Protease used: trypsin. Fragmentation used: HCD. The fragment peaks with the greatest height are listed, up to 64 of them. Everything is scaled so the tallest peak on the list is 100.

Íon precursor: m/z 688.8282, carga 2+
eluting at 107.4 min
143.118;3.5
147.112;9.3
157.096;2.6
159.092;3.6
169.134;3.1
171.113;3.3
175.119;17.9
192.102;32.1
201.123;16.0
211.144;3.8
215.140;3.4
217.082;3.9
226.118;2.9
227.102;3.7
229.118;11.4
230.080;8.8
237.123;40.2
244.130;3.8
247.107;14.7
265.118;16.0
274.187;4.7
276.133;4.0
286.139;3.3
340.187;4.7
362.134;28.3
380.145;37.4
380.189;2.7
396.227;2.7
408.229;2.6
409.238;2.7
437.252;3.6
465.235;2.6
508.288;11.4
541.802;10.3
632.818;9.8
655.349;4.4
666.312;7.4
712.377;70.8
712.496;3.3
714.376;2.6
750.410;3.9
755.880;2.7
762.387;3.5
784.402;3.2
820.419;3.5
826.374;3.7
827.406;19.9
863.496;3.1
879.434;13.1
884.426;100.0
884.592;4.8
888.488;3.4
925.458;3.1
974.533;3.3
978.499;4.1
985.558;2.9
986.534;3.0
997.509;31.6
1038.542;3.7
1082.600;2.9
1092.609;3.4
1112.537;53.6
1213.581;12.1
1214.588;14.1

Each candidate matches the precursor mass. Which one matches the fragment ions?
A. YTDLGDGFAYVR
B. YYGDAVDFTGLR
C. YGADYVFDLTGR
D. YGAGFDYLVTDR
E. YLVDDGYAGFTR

YTDLGDGFAYVR, option A. Looking at matched b and y ions, we get 13 for A, 2 for B, 2 for C, 2 for D and 3 for E.

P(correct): 0.99
Assigned peaks:
ion	m/z
y1	175.12
internal-DL-CO	201.12
internal-TD	217.08
internal-DL	229.12
a2	237.12
b2-H2O	247.11
b2	265.12
y2	274.19
internal-GFA	276.13
internal-DLG	286.14
b3-H2O	362.13
b3	380.15
y3	437.25
y4	508.29
y5	655.35
y6	712.38
y7	827.41
y8	884.43
y9	997.51
y10	1112.54
y11	1213.58
y11 isotope	1214.59
Likely co-fragmented peptide: VAITQLNAYIAAK [z=2] - y1 147.11, b2 171.11, y7 750.41, y8 863.50, b9 974.53, y10 1092.61